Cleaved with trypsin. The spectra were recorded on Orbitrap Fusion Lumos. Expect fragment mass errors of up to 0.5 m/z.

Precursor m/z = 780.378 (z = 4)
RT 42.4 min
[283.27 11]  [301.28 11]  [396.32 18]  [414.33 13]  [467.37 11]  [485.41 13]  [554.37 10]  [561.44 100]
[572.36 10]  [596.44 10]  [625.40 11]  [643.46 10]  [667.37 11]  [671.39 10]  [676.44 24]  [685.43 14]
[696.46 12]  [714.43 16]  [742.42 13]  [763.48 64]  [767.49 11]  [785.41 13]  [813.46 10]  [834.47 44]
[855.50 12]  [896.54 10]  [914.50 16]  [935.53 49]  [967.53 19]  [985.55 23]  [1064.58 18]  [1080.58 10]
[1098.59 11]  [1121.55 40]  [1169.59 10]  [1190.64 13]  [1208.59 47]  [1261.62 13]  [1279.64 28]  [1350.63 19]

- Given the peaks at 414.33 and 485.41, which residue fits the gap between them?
  The difference is 71.08, which corresponds to alanine (A), residue mass 71.04.

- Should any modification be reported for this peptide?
  No.

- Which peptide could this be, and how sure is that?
  GAATIASAAAEALAEQAEAAAASGETASDPAAFR [almost certain, 99%]

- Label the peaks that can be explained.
  - 561.44: y5
- 763.48: y7
- 935.53: y9
- 1208.59: y12
- 834.47: y8
- 1121.55: y11
- 1279.64: y13
- 676.44: y6
- 985.55: b12
- 1350.63: y14
- 967.53: b12-H2O
- 1064.58: y10
- 396.32: b5-H2O
- 714.43: b9
- 914.50: b11
- 485.41: b6
- 414.33: b5
- 1190.64: y12-H2O
- 1261.62: y13-H2O
- 785.41: b10
- 696.46: b9-H2O
- 767.49: b10-H2O
- 1098.59: b13
- 467.37: b6-H2O
- 625.40: b8-H2O
- 301.28: b4
- 283.27: b4-H2O
- 554.37: b7-H2O
- 896.54: b11-H2O
- 1080.58: b13-H2O
- 1169.59: b14 or b27-H2O++
- 572.36: b7
- 643.46: b8

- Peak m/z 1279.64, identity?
  m/z: 1279.64 | Ion: y13 | Description: the last 13 residues (ASGETASDPAAFR), charge 1+

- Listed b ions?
  b4, b5, b6, b7, b8, b9, b10, b11, b12 and b13.

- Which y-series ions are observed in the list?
  y5, y6, y7, y8, y9, y10, y11, y12, y13 and y14.